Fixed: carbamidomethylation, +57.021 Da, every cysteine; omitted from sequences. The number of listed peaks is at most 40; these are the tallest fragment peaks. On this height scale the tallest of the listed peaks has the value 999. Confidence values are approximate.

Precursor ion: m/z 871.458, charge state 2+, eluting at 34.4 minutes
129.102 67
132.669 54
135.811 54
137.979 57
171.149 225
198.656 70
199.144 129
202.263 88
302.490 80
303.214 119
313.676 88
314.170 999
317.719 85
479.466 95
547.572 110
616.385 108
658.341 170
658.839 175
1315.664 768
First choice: VVDLPAECELVVDRK
How sure: 90%
Alternatives: nothing close
PTMs: only the fixed ones
Theoretical neutral mass: 1740.9080 Da
Cleavages seen: 5 of 14
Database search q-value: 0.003
Protein: Beta-microseminoprotein isoform X1 (msmb, A0ABM3E494)
Position in protein: 91-105
Neutral mass: 1740.901 Da
Residues the ladder does not order: P5-L10, V11-D13, R14-K15
Peak identities: 129.102 y1-H2O+, 171.149 a2+, 199.144 b2+, 303.214 y2+, 314.170 b3+, 616.385 y5+, 658.341 y11++, 658.839 y11++ M+1, 1315.664 y11+

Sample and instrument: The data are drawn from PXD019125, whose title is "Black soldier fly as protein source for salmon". The sample was sourced from Salmo salar. The sample: material: skin mucus; time: 7 weeks of feeding. The peptides come from proteins digested with trypsin. These are HCD spectra acquired on Q Exactive.